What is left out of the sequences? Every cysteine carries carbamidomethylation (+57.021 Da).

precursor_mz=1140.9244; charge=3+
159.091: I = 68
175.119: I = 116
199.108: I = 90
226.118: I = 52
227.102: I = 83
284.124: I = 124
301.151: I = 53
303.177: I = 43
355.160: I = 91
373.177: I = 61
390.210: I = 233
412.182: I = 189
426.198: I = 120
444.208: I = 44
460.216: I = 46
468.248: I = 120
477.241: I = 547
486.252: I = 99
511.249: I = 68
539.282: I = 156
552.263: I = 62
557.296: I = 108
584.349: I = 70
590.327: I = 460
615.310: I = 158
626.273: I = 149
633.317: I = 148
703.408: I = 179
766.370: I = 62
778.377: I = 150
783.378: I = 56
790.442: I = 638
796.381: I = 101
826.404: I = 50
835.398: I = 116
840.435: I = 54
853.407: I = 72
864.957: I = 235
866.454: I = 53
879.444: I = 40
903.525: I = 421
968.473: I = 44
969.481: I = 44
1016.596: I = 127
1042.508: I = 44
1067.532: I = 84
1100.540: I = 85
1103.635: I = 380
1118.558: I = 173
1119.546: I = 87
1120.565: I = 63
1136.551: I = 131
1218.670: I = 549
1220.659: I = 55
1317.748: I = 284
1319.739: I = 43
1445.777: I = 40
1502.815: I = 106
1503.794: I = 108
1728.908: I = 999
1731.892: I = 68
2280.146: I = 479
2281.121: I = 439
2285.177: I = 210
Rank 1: EATALFYGPSVPTSGTLPEGQVDSLLSIISSQR
Reliability: 0.99
Mods: none
Calculated monoisotopic mass: 3419.7460 Da
Matched intensity: 75%
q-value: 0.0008
Order not shown by the fragments: E1-A4, P9-V11, P12-L17, P18-E19
Annotation: y16+ (1728.908) | y7+ (790.442) | y11+ (1218.670) | y4+ (477.241) | y5+ (590.327) | y8+ (903.525) | y10+ (1103.635) | y12+ (1317.748) | y16++ (864.957) | y3+ (390.210) | y22+ (2285.177) | int(PEGQ) (412.182) | y6+ (703.408) | b11-H2O+ (1118.558) | b6-H2O+ (615.310) | b7-H2O+ (778.377) | int(PEGQVD) (626.273) | b6+ (633.317) | b11+ (1136.551) | y9+ (1016.596) | b3-H2O+ (284.124) | b5-H2O+ (468.248) | y1+ (175.119) | b8-H2O+ (835.398) | y14+ (1502.815) | b7+ (796.381) | b5+ (486.252) | b4-H2O+ (355.160) | int(PT) (199.108) | int(PE) (227.102) | b8+ (853.407) | int(PEGQV) (511.249) | b4+ (373.177) | y4-NH3+ (460.216) | int(PTSGT) (444.208) | y2+ (303.177) | y13+ (1445.777)

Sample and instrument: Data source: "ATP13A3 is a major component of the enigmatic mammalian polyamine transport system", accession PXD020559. Sample source (organism): Cricetulus griseus. The study asks why mutant Chinese hamster ovary cells (CHO-MG) take up less polyamine and resist the polyamine synthesis inhibitor MGBG. Label-free membrane proteomics compared four biological replicates each of wild-type CHO and CHO-MG cells, alongside genome sequencing and knockdown or complementation of ATP13A3. The proteins were cleaved with trypsin. Measured on Q Exactive HF. The peak lists were processed by MaxQuant, which moves fragments of known charge to their 1+ m/z.